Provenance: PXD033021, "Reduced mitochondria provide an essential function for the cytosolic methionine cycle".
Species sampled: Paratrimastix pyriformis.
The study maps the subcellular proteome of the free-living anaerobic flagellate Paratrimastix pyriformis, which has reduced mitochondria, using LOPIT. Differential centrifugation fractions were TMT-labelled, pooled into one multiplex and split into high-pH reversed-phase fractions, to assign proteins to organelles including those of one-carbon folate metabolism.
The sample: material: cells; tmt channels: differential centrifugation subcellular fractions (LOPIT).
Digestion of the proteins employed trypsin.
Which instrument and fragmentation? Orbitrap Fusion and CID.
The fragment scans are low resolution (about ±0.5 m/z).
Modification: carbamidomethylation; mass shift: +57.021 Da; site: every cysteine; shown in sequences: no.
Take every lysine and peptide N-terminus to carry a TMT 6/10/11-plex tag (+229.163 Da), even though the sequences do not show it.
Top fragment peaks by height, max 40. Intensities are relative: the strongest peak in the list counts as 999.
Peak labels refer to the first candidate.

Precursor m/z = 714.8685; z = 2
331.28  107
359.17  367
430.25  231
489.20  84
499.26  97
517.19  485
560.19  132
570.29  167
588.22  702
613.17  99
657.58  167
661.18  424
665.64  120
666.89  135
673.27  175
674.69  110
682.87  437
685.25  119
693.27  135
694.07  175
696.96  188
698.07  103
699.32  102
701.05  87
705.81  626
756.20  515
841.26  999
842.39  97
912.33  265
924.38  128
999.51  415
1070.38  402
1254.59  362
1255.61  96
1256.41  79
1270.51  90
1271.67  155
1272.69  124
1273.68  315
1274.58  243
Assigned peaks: y9 (841.26), b4 (588.22), p-H2O++ (705.81), b6 (756.20), b3 (517.19), y11 (999.51), y12 (1070.38), b1 (359.17), b12 (1254.59), y10 (912.33), b2 (430.25), y7 (673.27), b4-H2O (570.29), a4 (560.19), b8 (924.38), b5 (685.25), y9 iso1 (842.39), b3-H2O (499.26), b12 iso1 (1255.61), a3 (489.20)
Candidate peptides:
#1 EASAPAPAGTGDR (secure, 99%)
PTMs: only the fixed ones; Cleavages seen: 8 of 12; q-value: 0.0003; Source protein: Metallophosphatase family protein (PAPYR_1845, A0ABQ8URE5); Position in protein: 506-518; Precursor neutral mass: 1427.722 Da